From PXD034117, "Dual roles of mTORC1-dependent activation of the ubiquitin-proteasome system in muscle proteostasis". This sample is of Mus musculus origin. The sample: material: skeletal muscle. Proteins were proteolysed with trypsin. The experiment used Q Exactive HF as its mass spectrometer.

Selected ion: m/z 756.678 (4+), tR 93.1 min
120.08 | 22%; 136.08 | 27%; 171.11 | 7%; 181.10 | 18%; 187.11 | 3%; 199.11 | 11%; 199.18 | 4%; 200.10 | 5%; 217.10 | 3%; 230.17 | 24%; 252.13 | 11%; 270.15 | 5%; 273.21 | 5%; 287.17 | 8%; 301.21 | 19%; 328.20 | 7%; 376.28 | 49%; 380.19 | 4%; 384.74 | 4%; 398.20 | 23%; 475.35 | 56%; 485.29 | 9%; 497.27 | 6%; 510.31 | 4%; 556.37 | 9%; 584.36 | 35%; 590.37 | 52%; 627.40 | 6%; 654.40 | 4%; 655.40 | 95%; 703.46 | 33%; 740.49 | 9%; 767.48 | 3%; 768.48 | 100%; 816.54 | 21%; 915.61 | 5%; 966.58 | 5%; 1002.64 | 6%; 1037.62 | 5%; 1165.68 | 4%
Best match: [+229.1629]-APSVALPTAQVSTDSGYFSVLLDVK[+229.1629]
Probability correct: 99%
Modified residues: a TMT 6/10/11-plex tag on the N-terminus and a TMT 6/10/11-plex tag on K25
Calculated mass: 3022.6632 Da
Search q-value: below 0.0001
Protein: Heat shock protein beta-6 (Hspb6, Q5EBG6)
Protein's organism: Mus musculus
Precursor neutral mass: 3022.683 Da
Fragment matches: 120.08: F immonium, 136.08: Y immonium, 171.11: int VA, 181.10: int PT-H2O, 187.11: int SV, 199.11: int PT, 200.10: int AQ, 230.17: intact tag, 252.13: int PTA-H2O, 270.15: int PTA, 273.21: a1+, 301.21: b1+, 376.28: y1+, 398.20: int PTAQ, 475.35: y2+, 485.29: b3+, 497.27: int PTAQV, 556.37: a4+, 584.36: b4+, 590.37: y3+, 627.40: a5+, 655.40: b5+, 703.46: y4+, 740.49: a6+, 768.48: b6+, 816.54: y5+, 915.61: y6+, 966.58: b8+, 1002.64: y7+, 1037.62: b9+, 1165.68: b10+